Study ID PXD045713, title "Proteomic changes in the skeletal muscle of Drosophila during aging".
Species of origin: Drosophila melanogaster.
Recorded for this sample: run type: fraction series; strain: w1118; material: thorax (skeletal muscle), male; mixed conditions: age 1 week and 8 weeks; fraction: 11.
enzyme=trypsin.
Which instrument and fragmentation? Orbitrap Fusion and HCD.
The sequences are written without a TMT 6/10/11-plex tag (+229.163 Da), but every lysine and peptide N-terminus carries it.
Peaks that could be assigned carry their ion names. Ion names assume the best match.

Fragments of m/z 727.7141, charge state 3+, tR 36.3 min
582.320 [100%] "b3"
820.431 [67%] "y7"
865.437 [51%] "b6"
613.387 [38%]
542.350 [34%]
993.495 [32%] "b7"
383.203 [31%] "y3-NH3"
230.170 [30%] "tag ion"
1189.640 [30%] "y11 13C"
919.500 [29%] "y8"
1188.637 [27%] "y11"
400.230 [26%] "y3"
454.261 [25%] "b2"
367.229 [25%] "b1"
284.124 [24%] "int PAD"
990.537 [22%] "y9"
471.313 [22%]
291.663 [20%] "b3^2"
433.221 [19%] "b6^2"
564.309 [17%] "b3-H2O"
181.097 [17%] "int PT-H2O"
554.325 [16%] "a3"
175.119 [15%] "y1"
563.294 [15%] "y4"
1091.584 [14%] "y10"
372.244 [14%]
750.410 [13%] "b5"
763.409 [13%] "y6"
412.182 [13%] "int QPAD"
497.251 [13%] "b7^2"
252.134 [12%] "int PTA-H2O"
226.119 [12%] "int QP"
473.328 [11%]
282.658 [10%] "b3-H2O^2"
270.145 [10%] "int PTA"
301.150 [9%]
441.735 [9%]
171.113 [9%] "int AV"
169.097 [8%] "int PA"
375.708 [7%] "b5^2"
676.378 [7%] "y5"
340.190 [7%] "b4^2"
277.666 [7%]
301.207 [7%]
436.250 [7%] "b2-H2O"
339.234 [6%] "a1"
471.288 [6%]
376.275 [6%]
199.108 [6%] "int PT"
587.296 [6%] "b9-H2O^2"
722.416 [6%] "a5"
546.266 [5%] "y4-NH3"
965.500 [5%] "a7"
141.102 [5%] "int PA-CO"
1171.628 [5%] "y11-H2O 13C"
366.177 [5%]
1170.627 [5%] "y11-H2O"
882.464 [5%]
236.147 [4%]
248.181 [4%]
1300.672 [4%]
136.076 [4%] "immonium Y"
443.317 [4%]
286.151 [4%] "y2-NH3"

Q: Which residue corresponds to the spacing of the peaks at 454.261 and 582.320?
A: The difference is 128.059, which corresponds to glutamine (Q), residue mass 128.059.

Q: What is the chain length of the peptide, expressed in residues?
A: Residues: 18.

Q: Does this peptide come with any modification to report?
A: None to report.

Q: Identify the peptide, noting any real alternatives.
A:
1) HSQPADQPTAVGSLYPQR (prob. 0.99)

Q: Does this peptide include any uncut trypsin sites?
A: There are none.

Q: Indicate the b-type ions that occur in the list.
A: b1, b2, b3, b4, b5, b6 and b7.

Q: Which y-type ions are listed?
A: y1, y3, y4, y5, y6, y7, y8, y9, y10 and y11.